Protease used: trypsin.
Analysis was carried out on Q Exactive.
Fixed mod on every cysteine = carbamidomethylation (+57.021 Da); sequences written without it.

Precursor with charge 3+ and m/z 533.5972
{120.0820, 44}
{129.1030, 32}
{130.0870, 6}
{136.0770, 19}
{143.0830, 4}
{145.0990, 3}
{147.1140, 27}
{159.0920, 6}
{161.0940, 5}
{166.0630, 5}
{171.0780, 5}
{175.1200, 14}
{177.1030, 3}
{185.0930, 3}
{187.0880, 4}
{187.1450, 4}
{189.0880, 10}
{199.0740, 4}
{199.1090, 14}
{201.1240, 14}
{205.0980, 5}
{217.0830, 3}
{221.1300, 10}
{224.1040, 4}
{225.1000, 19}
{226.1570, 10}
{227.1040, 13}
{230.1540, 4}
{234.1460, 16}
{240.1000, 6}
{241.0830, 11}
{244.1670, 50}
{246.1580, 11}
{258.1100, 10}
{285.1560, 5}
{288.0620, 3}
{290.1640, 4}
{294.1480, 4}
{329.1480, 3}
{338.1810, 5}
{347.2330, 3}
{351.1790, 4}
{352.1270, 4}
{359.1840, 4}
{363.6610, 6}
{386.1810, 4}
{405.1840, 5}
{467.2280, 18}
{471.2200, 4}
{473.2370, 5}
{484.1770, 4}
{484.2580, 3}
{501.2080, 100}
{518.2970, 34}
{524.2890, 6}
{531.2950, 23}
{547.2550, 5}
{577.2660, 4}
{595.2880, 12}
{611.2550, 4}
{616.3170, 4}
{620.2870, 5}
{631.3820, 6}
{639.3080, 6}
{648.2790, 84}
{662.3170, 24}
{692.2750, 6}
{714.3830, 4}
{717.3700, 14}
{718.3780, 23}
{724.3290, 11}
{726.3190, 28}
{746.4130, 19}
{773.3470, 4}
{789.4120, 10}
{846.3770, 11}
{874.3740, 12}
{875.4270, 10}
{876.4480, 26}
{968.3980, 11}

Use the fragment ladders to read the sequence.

Precursor (3+) at m/z 533.5972: neutral mass 1597.770 Da.

y ladder as read from the C-terminus, with water plus a proton (19.018) as the base:
y1 147.1140: +128.0962 = K
y2 234.1460: +87.0320 = S
y3 347.2330: +113.0870 = L/I
y5 518.2970: +171.0640 = a gap that could be G + N
y6 631.3820: +113.0850 = L/I
y7 746.4130: +115.0310 = D
Remaining mass between the last y ion and MH+: 852.36 = a gap (residues unknown)

With a proton (1.007) as the starting point, the b ladder from the N-terminus reads:
b2 225.1000: +224.0927 = a gap that could be H + S
b3 338.1810: +113.0810 = L/I
b4 467.2280: +129.0470 = E
b5 595.2880: +128.0600 = Q
b6 724.3290: +129.0410 = E
b8 968.3980: +244.0690 = a gap that could be D + E, or M(+15.99) + P

The complement of y 746.4130 lies 129.04 from b 724.3290: E

These steps get as far as [224.0927 Da]LEQEEDL[171.0640 Da]LSK, leaving the gaps open. L = Leu or Ile.

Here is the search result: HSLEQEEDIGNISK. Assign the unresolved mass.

The gap of 224.0927 is HS, calculated 224.091.
The gap of 171.0640 is GN, calculated 171.064.
The whole peptide comes to 1597.758 Da, against 1597.770 measured.

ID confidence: 99%
Ions assigned: 129.1030 (y1-H2O), 130.0870 (y1-NH3), 147.1140 (y1), 225.1000 (b2), 234.1460 (y2), 338.1810 (b3), 347.2330 (y3), 467.2280 (b4), 518.2970 (y5), 595.2880 (b5), 631.3820 (y6), 724.3290 (b6), 746.4130 (y7), 968.3980 (b8)